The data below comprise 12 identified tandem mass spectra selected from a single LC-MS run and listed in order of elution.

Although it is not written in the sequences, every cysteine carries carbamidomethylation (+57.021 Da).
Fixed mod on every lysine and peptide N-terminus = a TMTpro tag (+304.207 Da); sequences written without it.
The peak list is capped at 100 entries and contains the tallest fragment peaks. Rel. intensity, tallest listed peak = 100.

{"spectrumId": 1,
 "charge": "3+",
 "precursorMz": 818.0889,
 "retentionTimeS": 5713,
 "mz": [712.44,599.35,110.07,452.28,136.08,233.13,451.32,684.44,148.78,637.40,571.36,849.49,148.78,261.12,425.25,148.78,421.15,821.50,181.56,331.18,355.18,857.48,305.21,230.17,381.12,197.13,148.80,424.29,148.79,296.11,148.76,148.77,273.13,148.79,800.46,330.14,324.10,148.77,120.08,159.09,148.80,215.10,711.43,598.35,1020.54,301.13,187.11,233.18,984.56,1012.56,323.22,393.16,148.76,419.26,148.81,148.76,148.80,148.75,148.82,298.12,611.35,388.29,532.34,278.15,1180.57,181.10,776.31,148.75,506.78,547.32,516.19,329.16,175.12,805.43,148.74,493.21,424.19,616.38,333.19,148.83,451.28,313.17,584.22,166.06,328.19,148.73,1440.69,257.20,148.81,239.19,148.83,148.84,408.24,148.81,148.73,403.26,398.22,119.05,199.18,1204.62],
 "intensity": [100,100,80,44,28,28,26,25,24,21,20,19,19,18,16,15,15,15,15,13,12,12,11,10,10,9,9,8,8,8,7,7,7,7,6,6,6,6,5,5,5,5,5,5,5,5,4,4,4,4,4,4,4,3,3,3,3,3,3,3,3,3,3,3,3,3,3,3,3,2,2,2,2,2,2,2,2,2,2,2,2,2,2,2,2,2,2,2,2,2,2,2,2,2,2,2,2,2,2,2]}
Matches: {"FFIHYPYCYGYWK": "99%"}
Monoisotopic mass: 2451.2371 Da
Matched intensity: 69%
Protein: Pre-mRNA-processing factor 39 (PRPF39, Q86UA1)
Neutral mass: 2451.245 Da
Marked peaks: y1 451.32 | y2 637.40 | y3 800.46 | y4 857.48 | y5 1020.54 | y6 1180.57 | y8 1440.69 | b1 452.28 | b2 599.35 | b3 712.44 | b4 849.49 | b4²⁺ 425.25 | b5 1012.56 | b5²⁺ 506.78 | a1 424.29 | a2 571.36 | a3 684.44 | a4 821.50 | a5 984.56 | int(YP-CO) 233.13 | int(YP) 261.12 | int(HY-CO) 273.13 | int(YC-CO) 296.11 | int(HY) 301.13 | int(YC) 324.10 | int(CYG) 381.12 | int(FIH) 398.22 | int(PYC) 421.15 | int(YPY) 424.19 | int(YPYC) 584.22 | imm. H 110.07 | imm. F 120.08 | imm. Y 136.08 | imm. W 159.09 | tag ion 305.21

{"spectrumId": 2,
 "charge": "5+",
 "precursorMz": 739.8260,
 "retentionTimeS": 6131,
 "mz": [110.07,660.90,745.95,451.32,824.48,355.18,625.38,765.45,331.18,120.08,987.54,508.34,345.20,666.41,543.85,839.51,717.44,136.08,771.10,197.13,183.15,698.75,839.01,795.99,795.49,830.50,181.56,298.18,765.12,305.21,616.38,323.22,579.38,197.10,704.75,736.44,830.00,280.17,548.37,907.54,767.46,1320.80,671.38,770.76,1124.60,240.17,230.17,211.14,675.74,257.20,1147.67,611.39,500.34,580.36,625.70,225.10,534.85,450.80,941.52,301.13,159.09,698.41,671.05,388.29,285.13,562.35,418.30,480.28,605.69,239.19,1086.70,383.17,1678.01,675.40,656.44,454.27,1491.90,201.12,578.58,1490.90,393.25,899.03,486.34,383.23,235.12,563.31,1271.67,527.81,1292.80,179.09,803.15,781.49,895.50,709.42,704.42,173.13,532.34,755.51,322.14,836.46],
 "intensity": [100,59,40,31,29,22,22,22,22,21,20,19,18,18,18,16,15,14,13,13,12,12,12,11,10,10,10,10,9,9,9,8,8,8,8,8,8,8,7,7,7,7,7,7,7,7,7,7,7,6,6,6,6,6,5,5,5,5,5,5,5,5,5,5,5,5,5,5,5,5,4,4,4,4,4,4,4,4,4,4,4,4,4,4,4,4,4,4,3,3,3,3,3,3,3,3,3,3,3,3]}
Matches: {"RVLVQVSYAIGVSHPLSISIFHYGTSQK": "99%"}
Monoisotopic mass: 3694.0856 Da
Matched intensity: 67%
Protein: S-adenosylmethionine synthase isoform type-2 (MAT2A, P31153)
Neutral mass: 3694.094 Da
Marked peaks: y1 451.32 | y2 579.38 | y3 666.41 | y4 767.46 | y5 824.48 | y6 987.54 | y7 1124.60 | y8 1271.67 | y12²⁺ 836.46 | y14²⁺ 941.52 | b5²⁺ 450.80 | b6²⁺ 500.34 | b7 1086.70 | b7²⁺ 543.85 | b8²⁺ 625.38 | b9 1320.80 | b9²⁺ 660.90 | b10²⁺ 717.44 | b11 1490.90 | b11²⁺ 745.95 | b12²⁺ 795.49 | b13²⁺ 839.01 | b14²⁺ 907.54 | b16³⁺ 675.40 | b17³⁺ 704.42 | y2-NH3 562.35 | b3-NH3 656.44 | b4-NH3 755.51 | b7-H2O²⁺ 534.85 | b8-H2O²⁺ 616.38 | b13-H2O²⁺ 830.00 | b14-NH3²⁺ 899.03 | b19-NH3²⁺ 1147.67 | a9 1292.80 | int(LS-CO) 173.13 | int(PL-CO) 183.15 | int(SH-CO) 197.10 | int(LS) 201.12 | int(PL) 211.14 | int(SH) 225.10 | int(HP) 235.12 | int(PLS-H2O) 280.17 | int(FH) 285.13 | int(PLS) 298.18 | int(HY) 301.13 | int(SYA) 322.14 | imm. H 110.07 | imm. F 120.08 | imm. Y 136.08 | tag ion 305.21 | b16³⁺ iso1 675.74 | b17³⁺ iso1 704.75 | b12²⁺ iso1 795.99 | b13-H2O²⁺ iso1 830.50 | b13²⁺ iso1 839.51 | b11 iso1 1491.90

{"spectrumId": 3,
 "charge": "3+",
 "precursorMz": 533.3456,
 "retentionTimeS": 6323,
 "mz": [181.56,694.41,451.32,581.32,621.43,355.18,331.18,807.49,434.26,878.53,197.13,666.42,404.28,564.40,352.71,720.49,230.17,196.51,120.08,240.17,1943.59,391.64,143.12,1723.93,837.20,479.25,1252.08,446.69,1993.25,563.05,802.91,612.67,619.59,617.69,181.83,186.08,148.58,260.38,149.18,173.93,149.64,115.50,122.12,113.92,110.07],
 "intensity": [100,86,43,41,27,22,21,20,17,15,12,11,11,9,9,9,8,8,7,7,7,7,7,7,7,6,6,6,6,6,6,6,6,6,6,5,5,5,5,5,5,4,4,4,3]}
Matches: {"EFLIAVGLK": "99%"}
Monoisotopic mass: 1597.0100 Da
Matched intensity: 46%
Protein: Autophagy-related protein 2 homolog B (ATG2B, Q96BY7)
Neutral mass: 1597.015 Da
Marked peaks: y1 451.32 | y2 564.40 | y3 621.43 | y4 720.49 | b1 434.26 | b2 581.32 | b3 694.41 | b4 807.49 | b5 878.53 | a3 666.42 | imm. F 120.08

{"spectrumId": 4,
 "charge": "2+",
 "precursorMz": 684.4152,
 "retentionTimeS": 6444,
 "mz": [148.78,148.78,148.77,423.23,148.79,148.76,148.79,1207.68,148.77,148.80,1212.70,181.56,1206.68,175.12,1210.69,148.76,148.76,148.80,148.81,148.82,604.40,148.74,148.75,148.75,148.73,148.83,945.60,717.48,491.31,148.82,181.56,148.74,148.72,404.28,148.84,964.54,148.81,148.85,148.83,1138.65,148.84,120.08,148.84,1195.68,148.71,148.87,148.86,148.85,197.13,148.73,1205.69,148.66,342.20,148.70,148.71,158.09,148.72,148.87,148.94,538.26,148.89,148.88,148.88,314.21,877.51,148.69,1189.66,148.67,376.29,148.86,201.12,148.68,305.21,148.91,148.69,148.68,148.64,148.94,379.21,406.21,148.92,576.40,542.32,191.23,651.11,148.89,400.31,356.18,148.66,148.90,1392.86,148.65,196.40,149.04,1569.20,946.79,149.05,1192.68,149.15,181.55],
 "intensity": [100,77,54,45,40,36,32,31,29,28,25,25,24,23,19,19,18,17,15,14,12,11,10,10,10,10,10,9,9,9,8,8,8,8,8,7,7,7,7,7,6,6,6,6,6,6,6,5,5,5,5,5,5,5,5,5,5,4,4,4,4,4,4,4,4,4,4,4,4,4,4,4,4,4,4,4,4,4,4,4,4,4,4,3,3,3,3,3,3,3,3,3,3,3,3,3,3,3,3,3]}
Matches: {"VSILLDFTR": "90%"}
Monoisotopic mass: 1366.8145 Da
Matched intensity: 14%
Protein: CDP-diacylglycerol--glycerol-3-phosphate 3-phosphatidyltransferase, mitochondrial (PGS1, Q32NB8)
Neutral mass: 1366.816 Da
Marked peaks: y1 175.12 | y3 423.23 | y4 538.26 | y7 877.51 | y8 964.54 | b1 404.28 | b2 491.31 | b3 604.40 | b4 717.48 | b6 945.60 | y1-NH3 158.09 | y3-NH3 406.21 | a1 376.29 | a3 576.40 | imm. F 120.08 | tag ion 305.21

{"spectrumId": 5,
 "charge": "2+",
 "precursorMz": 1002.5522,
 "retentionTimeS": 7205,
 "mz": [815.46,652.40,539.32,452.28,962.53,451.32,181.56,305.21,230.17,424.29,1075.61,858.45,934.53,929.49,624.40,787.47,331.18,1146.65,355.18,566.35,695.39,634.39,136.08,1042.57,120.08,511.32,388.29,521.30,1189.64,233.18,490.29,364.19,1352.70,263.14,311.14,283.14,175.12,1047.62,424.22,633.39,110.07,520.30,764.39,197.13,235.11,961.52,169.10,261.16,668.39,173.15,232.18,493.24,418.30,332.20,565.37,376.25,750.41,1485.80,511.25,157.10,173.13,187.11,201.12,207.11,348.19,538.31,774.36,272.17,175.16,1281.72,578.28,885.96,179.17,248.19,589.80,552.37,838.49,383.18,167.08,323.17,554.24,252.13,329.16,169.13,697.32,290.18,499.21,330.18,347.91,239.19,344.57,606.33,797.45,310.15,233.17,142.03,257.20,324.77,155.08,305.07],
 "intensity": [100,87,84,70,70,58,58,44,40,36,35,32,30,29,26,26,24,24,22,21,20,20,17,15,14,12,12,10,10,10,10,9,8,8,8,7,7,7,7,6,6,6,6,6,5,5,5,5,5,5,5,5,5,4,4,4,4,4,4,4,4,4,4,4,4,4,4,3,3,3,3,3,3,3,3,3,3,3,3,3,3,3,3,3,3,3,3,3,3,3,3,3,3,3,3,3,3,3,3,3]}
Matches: {"FSLYFLAYEDK": "99%"}
Monoisotopic mass: 2003.0901 Da
Matched intensity: 72%
Protein: Lactoylglutathione lyase (GLO1, Q04760)
Neutral mass: 2003.090 Da
Marked peaks: y1 451.32 | y2 566.35 | y3 695.39 | y4 858.45 | y5 929.49 | y6 1042.57 | y7 1189.64 | y8 1352.70 | b1 452.28 | b2 539.32 | b3 652.40 | b4 815.46 | b5 962.53 | b6 1075.61 | b7 1146.65 | b2-H2O 521.30 | b3-H2O 634.39 | b4-H2O 797.45 | a1 424.29 | a2 511.32 | a3 624.40 | a4 787.47 | a5 934.53 | a6 1047.62 | int(SL-CO) 173.13 | int(SL) 201.12 | int(AY-CO) 207.11 | int(FL-CO) 233.17 | int(AY) 235.11 | int(FL) 261.16 | int(YF-CO) 283.14 | int(YF) 311.14 | int(FLA) 332.20 | int(LAY) 348.19 | int(SLY) 364.19 | int(LYF) 424.22 | int(SLYF) 511.25 | imm. F 120.08 | imm. Y 136.08 | tag ion 305.21

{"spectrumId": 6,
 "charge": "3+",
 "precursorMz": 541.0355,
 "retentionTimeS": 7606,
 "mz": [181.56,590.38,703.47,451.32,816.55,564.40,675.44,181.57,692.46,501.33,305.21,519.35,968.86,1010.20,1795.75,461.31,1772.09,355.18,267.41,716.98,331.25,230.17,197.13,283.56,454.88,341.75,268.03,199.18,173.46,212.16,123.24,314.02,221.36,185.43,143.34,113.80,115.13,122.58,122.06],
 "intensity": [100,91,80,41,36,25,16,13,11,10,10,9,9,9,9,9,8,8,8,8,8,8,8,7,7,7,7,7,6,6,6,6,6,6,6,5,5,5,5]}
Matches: {"LTAILLQIK": "99%"}
Monoisotopic mass: 1620.0835 Da
Matched intensity: 52%
Protein: Protein lin-9 homolog (LIN9, Q5TKA1)
Neutral mass: 1620.085 Da
Marked peaks: y1 451.32 | y2 564.40 | y3 692.46 | b2 519.35 | b3 590.38 | b4 703.47 | b5 816.55 | y3-NH3 675.44 | b2-H2O 501.33 | tag ion 305.21

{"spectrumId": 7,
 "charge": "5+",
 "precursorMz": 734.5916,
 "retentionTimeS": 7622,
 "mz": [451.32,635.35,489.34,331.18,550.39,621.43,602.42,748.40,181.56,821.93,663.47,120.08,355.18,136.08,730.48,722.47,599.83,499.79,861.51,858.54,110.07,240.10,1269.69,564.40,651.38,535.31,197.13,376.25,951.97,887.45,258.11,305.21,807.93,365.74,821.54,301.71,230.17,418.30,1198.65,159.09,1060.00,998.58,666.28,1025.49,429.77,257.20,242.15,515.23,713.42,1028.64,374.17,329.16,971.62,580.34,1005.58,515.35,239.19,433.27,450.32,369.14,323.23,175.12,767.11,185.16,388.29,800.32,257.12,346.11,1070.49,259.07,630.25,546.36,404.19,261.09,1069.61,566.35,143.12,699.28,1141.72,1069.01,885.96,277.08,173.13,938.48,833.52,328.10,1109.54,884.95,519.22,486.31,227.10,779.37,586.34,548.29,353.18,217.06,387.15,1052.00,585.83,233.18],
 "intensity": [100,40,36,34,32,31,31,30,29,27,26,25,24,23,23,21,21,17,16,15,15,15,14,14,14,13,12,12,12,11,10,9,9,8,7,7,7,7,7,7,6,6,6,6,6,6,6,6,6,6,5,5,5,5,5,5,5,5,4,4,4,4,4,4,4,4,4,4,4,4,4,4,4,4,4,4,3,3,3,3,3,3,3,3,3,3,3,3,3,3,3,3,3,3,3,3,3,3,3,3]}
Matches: {"QFAPIHAEAPEFMEM(+15.99)SVEQEILVTGIK": "98%"}
Monoisotopic mass: 3667.9127 Da
Matched intensity: 51%
Protein: ATP synthase F(1) complex subunit beta, mitochondrial (ATP5F1B, P06576)
Neutral mass: 3667.922 Da
Marked peaks: y1 451.32 | y2 564.40 | y3 621.43 | y4 722.47 | y5 821.54 | b1 433.27 | b2 580.34 | b3 651.38 | b5 861.51 | b6 998.58 | b6²⁺ 499.79 | b7 1069.61 | b7²⁺ 535.31 | b8 1198.65 | b8²⁺ 599.83 | b9 1269.69 | b9²⁺ 635.35 | b11²⁺ 748.40 | b12²⁺ 821.93 | b13²⁺ 887.45 | b14²⁺ 951.97 | b15²⁺ 1025.49 | b16²⁺ 1069.01 | y7-H2O²⁺ 515.35 | b16-H2O²⁺ 1060.00 | b17-H2O²⁺ 1109.54 | a5 833.52 | int(PE) 227.10 | int(EQ-H2O) 240.10 | int(EQ) 258.11 | int(EM(+15.99)-H2O) 259.07 | int(ME) 261.09 | int(EM(+15.99)) 277.08 | int(EQE-H2O) 369.14 | int(PEF) 374.17 | int(EQE) 387.15 | imm. H 110.07 | imm. F 120.08 | tag ion 305.21

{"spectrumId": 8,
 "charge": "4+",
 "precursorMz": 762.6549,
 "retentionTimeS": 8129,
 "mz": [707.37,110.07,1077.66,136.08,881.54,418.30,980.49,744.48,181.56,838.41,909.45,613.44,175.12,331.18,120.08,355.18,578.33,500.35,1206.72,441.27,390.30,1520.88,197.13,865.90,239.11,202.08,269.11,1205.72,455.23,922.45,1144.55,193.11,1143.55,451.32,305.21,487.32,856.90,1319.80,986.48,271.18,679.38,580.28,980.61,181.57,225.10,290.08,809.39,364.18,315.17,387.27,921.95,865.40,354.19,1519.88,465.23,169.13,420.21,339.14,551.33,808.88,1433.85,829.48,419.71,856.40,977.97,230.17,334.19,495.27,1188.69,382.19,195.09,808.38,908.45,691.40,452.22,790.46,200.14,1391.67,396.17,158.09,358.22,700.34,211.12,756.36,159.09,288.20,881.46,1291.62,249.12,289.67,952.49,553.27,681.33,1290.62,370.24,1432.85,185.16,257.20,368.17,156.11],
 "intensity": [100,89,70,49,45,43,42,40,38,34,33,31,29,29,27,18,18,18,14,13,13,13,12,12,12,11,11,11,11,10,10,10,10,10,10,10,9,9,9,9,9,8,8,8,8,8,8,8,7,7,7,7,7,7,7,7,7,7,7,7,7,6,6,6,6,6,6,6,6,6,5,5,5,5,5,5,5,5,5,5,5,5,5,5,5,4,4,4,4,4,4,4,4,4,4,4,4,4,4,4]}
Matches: {"ICEMAAYFTHSNLQPVHMILVLR": "99%"}
Monoisotopic mass: 3046.5880 Da
Matched intensity: 79%
Protein: Coatomer subunit alpha (COPA, P53621)
Neutral mass: 3046.590 Da
Marked peaks: y1 175.12 | y2 288.20 | y3 387.27 | y4 500.35 | y5 613.44 | y6 744.48 | y7 881.54 | y7²⁺ 441.27 | y8 980.61 | y9 1077.66 | y10 1205.72 | y12 1432.85 | y13 1519.88 | b1 418.30 | b2 578.33 | b3 707.37 | b4 838.41 | b5 909.45 | b6 980.49 | b7 1143.55 | b8 1290.62 | b9 1391.67 | b11²⁺ 808.38 | b12²⁺ 865.40 | b13²⁺ 921.95 | y1-NH3 158.09 | y2-NH3 271.18 | y3-NH3 370.24 | y10-NH3 1188.69 | b12-H2O²⁺ 856.40 | a1 390.30 | a3 679.38 | a5 881.46 | a6 952.49 | int(PV-CO) 169.13 | int(PV) 197.13 | int(SN) 202.08 | int(TH-CO) 211.12 | int(HS) 225.10 | int(TH) 239.11 | int(FT) 249.12 | int(HM) 269.11 | int(CE) 290.08 | int(SNL) 315.17 | int(PVH) 334.19 | int(HSN) 339.14 | int(MIL) 358.22 | int(VHM) 368.17 | int(HMI) 382.19 | int(HSNL) 452.22 | int(PVHM) 465.23 | int(HMIL) 495.27 | int(PVHMIL) 691.40 | imm. H 110.07 | imm. F 120.08 | imm. Y 136.08 | tag ion 305.21 | b11²⁺ iso1 808.88 | b11²⁺ iso2 809.39 | b12-H2O²⁺ iso1 856.90 | b12²⁺ iso1 865.90 | b13²⁺ iso1 922.45 | b7 iso1 1144.55 | y10 iso1 1206.72 | b8 iso1 1291.62 | y12 iso1 1433.85 | y13 iso1 1520.88

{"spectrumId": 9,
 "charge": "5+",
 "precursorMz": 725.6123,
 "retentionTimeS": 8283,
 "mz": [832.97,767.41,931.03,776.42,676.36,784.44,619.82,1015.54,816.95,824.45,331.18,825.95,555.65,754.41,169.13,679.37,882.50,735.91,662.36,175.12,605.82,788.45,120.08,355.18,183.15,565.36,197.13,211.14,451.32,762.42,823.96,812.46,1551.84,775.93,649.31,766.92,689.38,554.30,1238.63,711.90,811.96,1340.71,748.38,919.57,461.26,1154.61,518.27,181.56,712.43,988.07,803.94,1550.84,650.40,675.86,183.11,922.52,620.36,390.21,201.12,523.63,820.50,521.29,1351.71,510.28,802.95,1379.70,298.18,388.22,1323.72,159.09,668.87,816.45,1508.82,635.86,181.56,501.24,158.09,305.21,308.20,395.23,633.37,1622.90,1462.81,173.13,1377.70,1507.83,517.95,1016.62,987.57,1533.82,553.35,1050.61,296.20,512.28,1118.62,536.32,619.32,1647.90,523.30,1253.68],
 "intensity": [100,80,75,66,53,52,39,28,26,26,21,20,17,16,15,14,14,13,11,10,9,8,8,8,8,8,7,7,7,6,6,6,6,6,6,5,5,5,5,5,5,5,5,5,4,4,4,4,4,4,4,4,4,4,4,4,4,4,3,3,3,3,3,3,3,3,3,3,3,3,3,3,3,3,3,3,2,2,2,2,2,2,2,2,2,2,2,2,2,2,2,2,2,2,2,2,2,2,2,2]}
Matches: {"YARPEWMIVTVLPVPPLSVRPAVVMQGSAR": "98%"}
Monoisotopic mass: 3623.0169 Da
Matched intensity: 79%
Protein: DNA-directed RNA polymerase II subunit RPB1 (POLR2A, P24928)
Neutral mass: 3623.025 Da
Marked peaks: y1 175.12 | y4 390.21 | y5 518.27 | y6 649.31 | y7 748.38 | y10 1015.54 | y12²⁺ 635.86 | y13²⁺ 679.37 | y14²⁺ 735.91 | y15²⁺ 784.44 | y15³⁺ 523.30 | y16²⁺ 832.97 | y16³⁺ 555.65 | y19²⁺ 987.57 | b5²⁺ 461.26 | b6²⁺ 554.30 | b7 1238.63 | b7²⁺ 619.82 | b8 1351.71 | b8²⁺ 676.36 | b10 1551.84 | b10²⁺ 776.42 | b11²⁺ 825.95 | b12²⁺ 882.50 | b13²⁺ 931.03 | y1-NH3 158.09 | y5-NH3 501.24 | y11-NH3 1154.61 | y12-NH3 1253.68 | y13-NH3 1340.71 | y15-NH3 1550.84 | y15-NH3²⁺ 775.93 | y16-NH3 1647.90 | y16-H2O²⁺ 823.96 | y16-NH3²⁺ 824.45 | b10-H2O 1533.82 | b10-H2O²⁺ 767.41 | b11-H2O²⁺ 816.95 | a8 1323.72 | int(PV-CO) 169.13 | int(VT-CO) 173.13 | int(VT-H2O) 183.11 | int(LP-CO) 183.15 | int(PV) 197.13 | int(VT) 201.12 | int(LP) 211.14 | int(PLS) 298.18 | int(PPL) 308.20 | int(PPLS) 395.23 | int(PLSVR) 553.35 | int(PPLSVR) 650.40 | imm. W 159.09 | tag ion 305.21 | y15³⁺ iso1 523.63 | y19²⁺ iso1 988.07

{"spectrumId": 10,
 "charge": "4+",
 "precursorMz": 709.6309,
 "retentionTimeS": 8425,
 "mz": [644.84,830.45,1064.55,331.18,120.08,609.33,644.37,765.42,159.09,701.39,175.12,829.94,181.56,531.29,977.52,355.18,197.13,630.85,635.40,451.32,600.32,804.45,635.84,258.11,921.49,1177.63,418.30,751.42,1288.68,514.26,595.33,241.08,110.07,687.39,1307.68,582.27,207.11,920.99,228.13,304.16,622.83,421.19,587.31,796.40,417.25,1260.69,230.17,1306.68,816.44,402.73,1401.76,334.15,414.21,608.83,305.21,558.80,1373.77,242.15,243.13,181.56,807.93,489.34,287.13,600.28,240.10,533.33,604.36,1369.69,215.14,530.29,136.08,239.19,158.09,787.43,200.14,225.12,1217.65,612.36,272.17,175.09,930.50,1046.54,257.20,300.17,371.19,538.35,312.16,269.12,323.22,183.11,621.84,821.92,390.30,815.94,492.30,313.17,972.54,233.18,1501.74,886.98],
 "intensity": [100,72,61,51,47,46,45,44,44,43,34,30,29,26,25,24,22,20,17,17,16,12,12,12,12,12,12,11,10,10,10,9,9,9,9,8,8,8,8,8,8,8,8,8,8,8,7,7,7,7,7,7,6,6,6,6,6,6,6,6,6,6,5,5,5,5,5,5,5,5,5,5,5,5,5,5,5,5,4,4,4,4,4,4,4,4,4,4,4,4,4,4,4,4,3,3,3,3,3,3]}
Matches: {"LDRDPASGTALQEISFWLNLER": "99%"}
Monoisotopic mass: 2834.4887 Da
Matched intensity: 70%
Protein: Cytoplasmic dynein 1 heavy chain 1 (DYNC1H1, Q14204)
Neutral mass: 2834.494 Da
Marked peaks: y1 175.12 | y2 304.16 | y3 417.25 | y4 531.29 | y5 644.37 | y6 830.45 | y7 977.52 | y8 1064.55 | y9 1177.63 | y10 1306.68 | b1 418.30 | b2 533.33 | b4 804.45 | b4²⁺ 402.73 | b6 972.54 | b7²⁺ 530.29 | b8²⁺ 558.80 | b9 1217.65 | b9²⁺ 609.33 | b10 1288.68 | b10²⁺ 644.84 | b11 1401.76 | b11²⁺ 701.39 | b12²⁺ 765.42 | b13²⁺ 829.94 | y1-NH3 158.09 | y2-NH3 287.13 | y4-NH3 514.26 | y8-H2O 1046.54 | b4-NH3 787.43 | b9-H2O²⁺ 600.32 | b10-H2O²⁺ 635.84 | b15-H2O²⁺ 920.99 | a1 390.30 | a10 1260.69 | a11 1373.77 | int(LN-CO) 200.14 | int(EI-CO) 215.14 | int(EI-H2O) 225.12 | int(LN) 228.13 | int(QE-H2O) 240.10 | int(LQ) 242.15 | int(EI) 243.13 | int(QE) 258.11 | int(WL-CO) 272.17 | int(WL) 300.17 | int(FW) 334.15 | int(LQE) 371.19 | int(WLN) 414.21 | int(SFW) 421.19 | imm. F 120.08 | imm. W 159.09 | tag ion 305.21 | b15-H2O²⁺ iso1 921.49 | y10 iso1 1307.68

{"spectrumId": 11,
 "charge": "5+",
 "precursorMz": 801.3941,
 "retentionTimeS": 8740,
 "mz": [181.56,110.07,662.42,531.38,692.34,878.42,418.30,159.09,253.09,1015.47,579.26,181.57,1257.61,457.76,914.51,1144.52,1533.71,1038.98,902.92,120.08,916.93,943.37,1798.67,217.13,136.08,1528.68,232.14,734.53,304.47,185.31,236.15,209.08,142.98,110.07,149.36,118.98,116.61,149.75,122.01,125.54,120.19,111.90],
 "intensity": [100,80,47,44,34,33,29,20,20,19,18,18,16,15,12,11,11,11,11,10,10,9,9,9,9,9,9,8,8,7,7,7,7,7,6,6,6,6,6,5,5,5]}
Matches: {"IIMHDPFAMRPFFGYNFGHYLEHWLSMEGR": "90%"}
Monoisotopic mass: 4001.9281 Da
Matched intensity: 59%
Protein: Phosphoenolpyruvate carboxykinase [GTP], mitochondrial (PCK2, Q16822)
Neutral mass: 4001.934 Da
Marked peaks: y2 232.14 | y5 579.26 | y6 692.34 | y7 878.42 | y8 1015.47 | y9 1144.52 | y10 1257.61 | b1 418.30 | b2 531.38 | b3 662.42 | b5 914.51 | b5²⁺ 457.76 | int(HD) 253.09 | imm. H 110.07 | imm. F 120.08 | imm. Y 136.08 | imm. W 159.09

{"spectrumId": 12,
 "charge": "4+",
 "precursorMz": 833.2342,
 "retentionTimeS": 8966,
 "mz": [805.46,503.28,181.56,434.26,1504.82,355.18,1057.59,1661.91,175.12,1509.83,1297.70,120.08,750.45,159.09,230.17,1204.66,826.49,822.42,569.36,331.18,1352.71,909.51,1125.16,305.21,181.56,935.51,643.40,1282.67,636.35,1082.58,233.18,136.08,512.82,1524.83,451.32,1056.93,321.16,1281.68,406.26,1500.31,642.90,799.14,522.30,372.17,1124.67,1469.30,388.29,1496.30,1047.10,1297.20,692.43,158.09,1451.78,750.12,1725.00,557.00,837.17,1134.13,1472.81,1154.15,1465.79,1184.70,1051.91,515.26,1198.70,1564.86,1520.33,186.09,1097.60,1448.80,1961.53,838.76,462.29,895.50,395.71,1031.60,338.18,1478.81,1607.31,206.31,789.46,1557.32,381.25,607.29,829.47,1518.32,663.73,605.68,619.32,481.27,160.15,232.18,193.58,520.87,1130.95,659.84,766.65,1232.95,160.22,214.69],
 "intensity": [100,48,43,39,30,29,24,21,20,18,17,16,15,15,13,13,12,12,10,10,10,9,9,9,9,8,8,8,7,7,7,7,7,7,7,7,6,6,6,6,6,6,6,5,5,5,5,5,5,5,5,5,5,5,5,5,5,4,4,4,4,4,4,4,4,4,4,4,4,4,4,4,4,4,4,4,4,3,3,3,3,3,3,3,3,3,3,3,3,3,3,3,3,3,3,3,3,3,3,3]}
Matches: {"KGETIFVERPLVAAQFLWNALYR": "99%"}
Monoisotopic mass: 3328.8945 Da
Matched intensity: 32%
Protein: Protein-lysine N-trimethyltransferase SMYD5 (SMYD5, Q6GMV2)
Neutral mass: 3328.908 Da
Marked peaks: y1 175.12 | y2 338.18 | y4 522.30 | y5 636.35 | y6 822.42 | y7 935.51 | y8 1082.58 | y10 1281.68 | y11 1352.71 | y12 1451.78 | y13 1564.86 | y14 1661.91 | y15²⁺ 909.51 | y22²⁺ 1297.20 | b3²⁺ 462.29 | b4²⁺ 512.82 | b5²⁺ 569.36 | b6²⁺ 642.90 | b7²⁺ 692.43 | b9³⁺ 557.00 | b15²⁺ 1124.67 | b15³⁺ 750.12 | b16³⁺ 799.14 | y1-NH3 158.09 | y2-NH3 321.16 | y5-NH3 619.32 | b9-NH3²⁺ 826.49 | int(WNA) 372.17 | int(PLVA) 381.25 | imm. F 120.08 | imm. Y 136.08 | imm. W 159.09 | tag ion 305.21 | b6²⁺ iso1 643.40 | b15²⁺ iso1 1125.16 | y10 iso1 1282.67

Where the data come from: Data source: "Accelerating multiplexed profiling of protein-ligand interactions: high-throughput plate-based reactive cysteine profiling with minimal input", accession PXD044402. Taxon: Homo sapiens. Conditions of this sample: strain: HEK293T; material: cell lysate; extract: DBIA-labelled cysteine peptides, streptavidin enrichment. The protein sample was treated with trypsin for digestion. The instrument in this experiment was Orbitrap Eclipse; ions were fragmented by HCD.